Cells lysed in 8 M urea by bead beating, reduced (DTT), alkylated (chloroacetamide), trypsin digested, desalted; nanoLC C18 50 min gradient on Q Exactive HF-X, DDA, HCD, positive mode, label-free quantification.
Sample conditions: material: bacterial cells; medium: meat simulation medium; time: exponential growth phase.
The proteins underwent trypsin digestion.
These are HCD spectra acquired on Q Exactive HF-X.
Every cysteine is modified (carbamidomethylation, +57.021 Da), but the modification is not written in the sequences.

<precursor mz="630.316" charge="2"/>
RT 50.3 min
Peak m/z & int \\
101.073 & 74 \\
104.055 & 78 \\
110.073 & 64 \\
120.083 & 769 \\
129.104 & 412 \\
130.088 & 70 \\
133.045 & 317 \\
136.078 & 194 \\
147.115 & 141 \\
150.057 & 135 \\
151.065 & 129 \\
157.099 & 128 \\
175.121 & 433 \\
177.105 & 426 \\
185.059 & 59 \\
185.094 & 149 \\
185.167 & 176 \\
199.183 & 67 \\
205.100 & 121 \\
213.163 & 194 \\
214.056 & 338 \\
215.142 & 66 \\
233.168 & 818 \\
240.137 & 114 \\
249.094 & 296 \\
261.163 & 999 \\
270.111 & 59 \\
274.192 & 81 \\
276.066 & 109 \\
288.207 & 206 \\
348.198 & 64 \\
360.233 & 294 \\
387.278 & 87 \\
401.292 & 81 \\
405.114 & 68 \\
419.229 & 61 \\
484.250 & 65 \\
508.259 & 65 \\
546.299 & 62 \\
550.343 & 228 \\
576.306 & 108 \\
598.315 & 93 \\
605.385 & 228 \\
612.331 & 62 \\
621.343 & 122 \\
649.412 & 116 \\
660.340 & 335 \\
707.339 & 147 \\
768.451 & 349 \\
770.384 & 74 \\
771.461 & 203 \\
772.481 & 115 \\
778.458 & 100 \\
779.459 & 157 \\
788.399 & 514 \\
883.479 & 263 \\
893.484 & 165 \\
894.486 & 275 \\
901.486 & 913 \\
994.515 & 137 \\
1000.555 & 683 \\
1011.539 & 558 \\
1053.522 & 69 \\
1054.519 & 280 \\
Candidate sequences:
1. TM(ox)QDYGFILR (very strong)
Monoisotopic mass: 1258.6016 Da | Cleavages seen: 7 of 9 | Protein match: M15 family metallopeptidase (RAK27_00980, A0AAW9JXZ7) | Protein positions: 200-209 | Organism: Carnobacterium maltaromaticum | Observed mass: 1258.617 Da | Order taken from the database: T1-M2, G6-F7
Ion assignments:
- 175.121: y1
- 288.207: y2
- 401.292: y3
- 605.385: y5
- 768.451: y6
- 883.479: y7
- 1011.539: y8
- 249.094: b2
- 994.515: y8-NH3
- 185.094: b2-CH4SO
- 598.315: precursor-CH4SO++
- 101.073: immonium Q
- 104.055: immonium M
- 120.083: immonium F
- 136.078: immonium Y
Looks chimeric with: FLVLQNEEIR [z=2] - b2 261.163, b3 360.233, y4 546.299, y5 660.340, y6 788.399, y7 901.486, y8 1000.555